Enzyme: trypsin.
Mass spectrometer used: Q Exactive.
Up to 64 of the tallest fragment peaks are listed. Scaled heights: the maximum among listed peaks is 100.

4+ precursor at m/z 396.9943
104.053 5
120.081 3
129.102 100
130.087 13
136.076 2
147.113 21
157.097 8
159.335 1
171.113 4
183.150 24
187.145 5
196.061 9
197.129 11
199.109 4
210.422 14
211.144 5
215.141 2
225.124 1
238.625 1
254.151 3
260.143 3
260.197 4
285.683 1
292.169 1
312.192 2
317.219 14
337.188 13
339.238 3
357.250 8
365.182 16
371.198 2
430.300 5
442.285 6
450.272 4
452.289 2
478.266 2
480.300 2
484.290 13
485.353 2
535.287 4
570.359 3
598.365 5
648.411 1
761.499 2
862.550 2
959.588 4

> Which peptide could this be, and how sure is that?
GVMKPIPTLYKPLK
Confidence in the match: 99%

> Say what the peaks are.
104.053 (immonium M), 129.102 (a2), 130.087 (y1-NH3), 136.076 (immonium Y), 147.113 (y1), 157.097 (b2), 171.113 (int PT-CO), 183.150 (int PI-CO), 187.145 (int TL-CO), 197.129 (int TL-H2O), 199.109 (int PT), 211.144 (int PI), 215.141 (int TL), 260.143 (a3), 260.197 (y2), 312.192 (int IPT), 339.238 (y3-H2O), 357.250 (y3), 480.300 (y8++), 485.353 (y4), 648.411 (y5), 761.499 (y6), 862.550 (y7), 959.588 (y8)

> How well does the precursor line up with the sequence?
A theoretical m/z of 396.9941 puts the error at +0.5 ppm.

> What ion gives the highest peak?
m/z 129.102 is assigned as a2, that is, the first 2 residues (GV), charge 1+, minus CO.